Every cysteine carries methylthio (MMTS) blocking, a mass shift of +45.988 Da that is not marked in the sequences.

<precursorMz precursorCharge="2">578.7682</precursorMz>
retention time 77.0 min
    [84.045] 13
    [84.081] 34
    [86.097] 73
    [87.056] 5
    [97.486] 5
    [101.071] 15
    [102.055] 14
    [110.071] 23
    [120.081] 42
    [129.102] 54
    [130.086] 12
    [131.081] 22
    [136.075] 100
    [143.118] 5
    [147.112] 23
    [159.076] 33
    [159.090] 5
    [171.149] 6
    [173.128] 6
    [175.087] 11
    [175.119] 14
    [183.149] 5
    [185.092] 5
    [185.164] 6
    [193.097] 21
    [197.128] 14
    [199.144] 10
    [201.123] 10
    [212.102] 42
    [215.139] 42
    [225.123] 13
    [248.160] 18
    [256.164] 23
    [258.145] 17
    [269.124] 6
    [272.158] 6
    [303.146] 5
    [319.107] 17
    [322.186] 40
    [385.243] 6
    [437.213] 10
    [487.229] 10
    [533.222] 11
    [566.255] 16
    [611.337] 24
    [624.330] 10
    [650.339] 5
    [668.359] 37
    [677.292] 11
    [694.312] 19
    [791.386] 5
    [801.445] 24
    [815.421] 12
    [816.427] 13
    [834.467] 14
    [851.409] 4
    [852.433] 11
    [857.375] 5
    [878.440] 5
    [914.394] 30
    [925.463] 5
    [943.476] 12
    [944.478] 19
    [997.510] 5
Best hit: ELGYQEDFR (99%)
Modifications: none
Formula: C51H73N13O18
Share of listed intensity explained: 41%
Backbone bonds with an ion: 7 of 8
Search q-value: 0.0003
Protein's organism: Saccharomyces cerevisiae
Residues the ladder does not order: E1-L2
Fragment ions:
mz,ion
175.119,y1 +R
322.186,y2 +F
437.213,y3 +D
566.255,y4 +E
694.312,y5 +Q
857.375,y6 +Y
914.394,y7 +G
677.292,y5-17
225.123,b2-18
102.055,a1
215.139,a2
272.158,a3
84.045,E-18 immonium
86.097,L/I immonium
101.071,Q immonium
120.081,F immonium
136.075,Y immonium

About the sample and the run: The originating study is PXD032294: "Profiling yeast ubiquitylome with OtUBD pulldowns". Derived from Saccharomyces cerevisiae. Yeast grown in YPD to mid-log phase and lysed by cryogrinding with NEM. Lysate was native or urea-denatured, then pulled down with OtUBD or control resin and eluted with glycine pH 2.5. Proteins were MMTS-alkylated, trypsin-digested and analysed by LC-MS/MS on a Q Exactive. Sample details: material: whole cell lysate, affinity pulldown eluate; medium: YPD; time: mid-exponential phase. The protease used was trypsin. The mass spectrometer was Q Exactive.